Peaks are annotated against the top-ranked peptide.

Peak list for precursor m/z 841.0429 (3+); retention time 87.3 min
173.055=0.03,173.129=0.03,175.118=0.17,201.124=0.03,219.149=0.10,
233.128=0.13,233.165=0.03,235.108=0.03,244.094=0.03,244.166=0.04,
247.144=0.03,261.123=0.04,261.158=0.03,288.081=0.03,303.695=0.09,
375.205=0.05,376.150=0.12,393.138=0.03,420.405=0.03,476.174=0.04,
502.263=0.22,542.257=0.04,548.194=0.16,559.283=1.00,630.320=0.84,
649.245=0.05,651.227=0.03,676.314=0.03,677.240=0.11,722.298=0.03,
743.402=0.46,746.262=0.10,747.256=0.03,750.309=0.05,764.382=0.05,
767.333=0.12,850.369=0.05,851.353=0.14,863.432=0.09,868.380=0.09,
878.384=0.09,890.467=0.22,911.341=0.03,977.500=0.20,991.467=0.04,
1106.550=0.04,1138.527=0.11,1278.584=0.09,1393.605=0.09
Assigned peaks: y1 175.118; y4 502.263; y5 559.283; y6 630.320; y7 743.402; y8 890.467; y9 977.500; y10 1106.550; y12 1278.584; y13 1393.605; b2 247.144; b3 375.205; b6 767.333; b7 868.380; y5-NH3 542.257; b6-NH3 750.309; b7-H2O 850.369; b7-NH3 851.353; a2 219.149; internal-DG 173.055; internal-PY-CO 233.128; internal-FL-CO 233.165; internal-SF 235.108; internal-QD 244.094; internal-PY 261.123; internal-FL 261.158; internal-DGD 288.081; internal-PYD 376.150; internal-DNY 393.138; internal-PYDGD 548.194; internal-PYDGDE 677.240
Top hit: FVQDNYTPYDGDESFLAGPTER
Confidence: very high, 99%
Molecular formula: C112H157N27O40
Bonds covered: 14 of 21
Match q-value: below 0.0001
Precursor neutral mass: 2520.107 Da
Stretches of unproven order: F1-V2, D4-Y6, P8-Y9, G11-D12, P19-E21

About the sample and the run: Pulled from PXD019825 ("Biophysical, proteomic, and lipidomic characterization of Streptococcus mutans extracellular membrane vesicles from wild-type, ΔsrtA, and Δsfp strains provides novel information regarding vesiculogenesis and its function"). Sampled organism(s): Streptococcus mutans serotype C. Recorded for this sample: material: cytoplasmic membrane; medium: Terleckyj defined medium; genotype: srtA deletion. Proteins were subjected to digestion with trypsin. What were the spectra measured on? Q Exactive HF.